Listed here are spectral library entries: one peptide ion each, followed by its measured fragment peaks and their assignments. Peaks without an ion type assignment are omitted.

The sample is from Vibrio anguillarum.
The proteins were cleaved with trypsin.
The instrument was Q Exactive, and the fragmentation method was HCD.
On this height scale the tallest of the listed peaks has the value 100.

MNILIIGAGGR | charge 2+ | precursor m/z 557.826
86.097	100	imm L/I
87.056	7	imm N
101.071	7	internal GA-CO
104.053	50	imm M
112.087	4	imm R-NH3
129.066	2	internal GA
143.118	7	internal IG-CO
158.093	6	y1-NH3
171.113	4	internal IG
175.119	17	y1
186.087	2	internal GAG
199.181	9	internal IL-CO
200.140	6	internal NI-CO
218.096	4	a2
227.176	9	internal IL
228.134	8	internal NI
229.064	11	b2-NH3
242.150	3	internal IGA
243.108	2	internal GAGG
246.091	81	b2
272.136	3	y3-NH3
289.162	5	y3
331.180	2	a3
341.219	4	internal NIL
359.175	27	b3
360.196	4	y4
400.195	3	y5-NH3
417.221	19	y5
455.234	2	b4-NH3
472.259	3	b4
530.305	24	y6
643.389	22	y7
756.473	17	y8
869.555	5	y9
Conf.: 99%